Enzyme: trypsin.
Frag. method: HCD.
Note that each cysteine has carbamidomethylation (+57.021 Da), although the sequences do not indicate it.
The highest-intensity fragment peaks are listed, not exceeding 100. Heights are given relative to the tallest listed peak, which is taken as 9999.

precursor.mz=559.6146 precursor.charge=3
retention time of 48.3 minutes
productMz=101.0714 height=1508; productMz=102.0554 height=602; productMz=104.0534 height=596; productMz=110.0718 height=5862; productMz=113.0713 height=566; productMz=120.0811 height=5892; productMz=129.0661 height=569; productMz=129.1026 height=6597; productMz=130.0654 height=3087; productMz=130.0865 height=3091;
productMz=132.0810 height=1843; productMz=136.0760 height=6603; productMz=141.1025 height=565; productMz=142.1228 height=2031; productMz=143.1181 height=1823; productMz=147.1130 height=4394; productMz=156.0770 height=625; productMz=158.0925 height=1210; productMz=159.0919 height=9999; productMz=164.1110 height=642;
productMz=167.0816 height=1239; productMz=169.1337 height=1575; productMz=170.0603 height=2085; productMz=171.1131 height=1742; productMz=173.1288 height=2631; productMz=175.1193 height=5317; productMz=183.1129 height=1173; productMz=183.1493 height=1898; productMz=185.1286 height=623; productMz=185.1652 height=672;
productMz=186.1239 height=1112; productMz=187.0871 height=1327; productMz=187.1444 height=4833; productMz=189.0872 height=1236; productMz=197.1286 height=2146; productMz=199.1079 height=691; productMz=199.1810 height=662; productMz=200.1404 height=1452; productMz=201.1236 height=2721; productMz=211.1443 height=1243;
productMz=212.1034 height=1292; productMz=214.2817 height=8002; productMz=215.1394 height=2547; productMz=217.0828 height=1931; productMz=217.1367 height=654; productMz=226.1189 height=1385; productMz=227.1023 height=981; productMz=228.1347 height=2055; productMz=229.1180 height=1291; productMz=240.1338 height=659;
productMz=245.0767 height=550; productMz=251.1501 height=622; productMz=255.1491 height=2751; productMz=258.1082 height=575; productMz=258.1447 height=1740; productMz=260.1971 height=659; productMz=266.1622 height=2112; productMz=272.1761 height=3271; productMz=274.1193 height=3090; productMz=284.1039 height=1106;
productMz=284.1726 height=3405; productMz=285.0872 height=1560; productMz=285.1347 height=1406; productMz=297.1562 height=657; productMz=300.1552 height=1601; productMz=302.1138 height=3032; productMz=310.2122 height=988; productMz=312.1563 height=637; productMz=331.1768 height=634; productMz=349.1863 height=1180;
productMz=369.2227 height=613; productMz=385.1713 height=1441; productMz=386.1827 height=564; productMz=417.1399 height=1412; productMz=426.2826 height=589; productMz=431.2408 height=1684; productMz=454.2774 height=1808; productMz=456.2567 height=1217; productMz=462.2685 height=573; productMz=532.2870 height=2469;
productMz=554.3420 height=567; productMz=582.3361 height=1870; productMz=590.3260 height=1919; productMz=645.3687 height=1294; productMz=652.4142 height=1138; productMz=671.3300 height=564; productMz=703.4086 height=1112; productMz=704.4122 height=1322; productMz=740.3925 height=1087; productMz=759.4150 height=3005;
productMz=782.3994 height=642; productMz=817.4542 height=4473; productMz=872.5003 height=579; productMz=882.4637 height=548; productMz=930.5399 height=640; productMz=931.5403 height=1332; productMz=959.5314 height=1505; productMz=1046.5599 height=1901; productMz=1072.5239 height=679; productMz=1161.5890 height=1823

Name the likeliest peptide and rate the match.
{"ITDWDSSINLTFHK": "99%"}

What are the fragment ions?
  147.1130 y1
  284.1726 y2
  431.2408 y3
  532.2870 y4
  645.3687 y5
  759.4150 y6
  872.5003 y7
  959.5314 y8
  1046.5599 y9
  1161.5890 y10
  215.1394 b2
  129.1026 y1-H2O
  130.0865 y1-NH3
  266.1622 y2-H2O
  197.1286 b2-H2O
  312.1563 b3-H2O
  187.1444 a2
  386.1827 int TFH
  417.1399 int DWD
  110.0718 H immonium
  120.0811 F immonium
  159.0919 W immonium

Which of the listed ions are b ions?
b2.

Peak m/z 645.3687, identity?
The ion y5 accounts for m/z 645.3687: the last 5 residues (LTFHK), charge 1+.

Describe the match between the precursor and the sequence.
That is an error of +0.8 ppm, since the calculated m/z is 559.6141.